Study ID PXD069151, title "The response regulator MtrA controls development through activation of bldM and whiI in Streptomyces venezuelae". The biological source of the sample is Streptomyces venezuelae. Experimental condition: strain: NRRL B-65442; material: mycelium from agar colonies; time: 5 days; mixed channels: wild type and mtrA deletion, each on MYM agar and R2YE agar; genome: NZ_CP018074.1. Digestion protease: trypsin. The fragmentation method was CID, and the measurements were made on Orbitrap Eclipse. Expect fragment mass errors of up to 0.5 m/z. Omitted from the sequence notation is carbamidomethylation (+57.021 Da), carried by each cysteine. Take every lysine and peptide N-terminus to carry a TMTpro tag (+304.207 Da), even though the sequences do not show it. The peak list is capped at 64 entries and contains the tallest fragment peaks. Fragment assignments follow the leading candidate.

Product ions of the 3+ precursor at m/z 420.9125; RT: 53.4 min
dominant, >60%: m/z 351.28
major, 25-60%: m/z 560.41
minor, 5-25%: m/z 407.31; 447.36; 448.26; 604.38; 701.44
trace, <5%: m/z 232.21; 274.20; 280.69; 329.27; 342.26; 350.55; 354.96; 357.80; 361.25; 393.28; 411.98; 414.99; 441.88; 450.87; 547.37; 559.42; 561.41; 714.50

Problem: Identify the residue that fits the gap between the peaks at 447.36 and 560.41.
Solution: The gap is 113.05, which matches leucine or isoleucine (L/I), residue mass 113.08.

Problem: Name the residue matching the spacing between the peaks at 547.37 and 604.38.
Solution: It works out to 57.01, which fits glycine (G) (residue mass 57.02).

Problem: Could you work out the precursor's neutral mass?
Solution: First m/z − 1.00728, then × 3: 1259.716 Da.

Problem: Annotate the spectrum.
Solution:
232.21: y2 +GR
361.25: y3 +E
448.26: y4 +S
547.37: y5 +V
604.38: y6 +G
701.44: y7 +P
351.28: y7++
447.36: b2 +AA
560.41: b3 +L
714.50: b5 +PG
357.80: b5++
407.31: b6++ +V
450.87: b7++ +S
342.26: y7-H2O++
414.99: prec-H2O+++
561.41: b3 M+1

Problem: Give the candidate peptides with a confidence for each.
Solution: AALPGVSEGR
Posterior probability: 0.99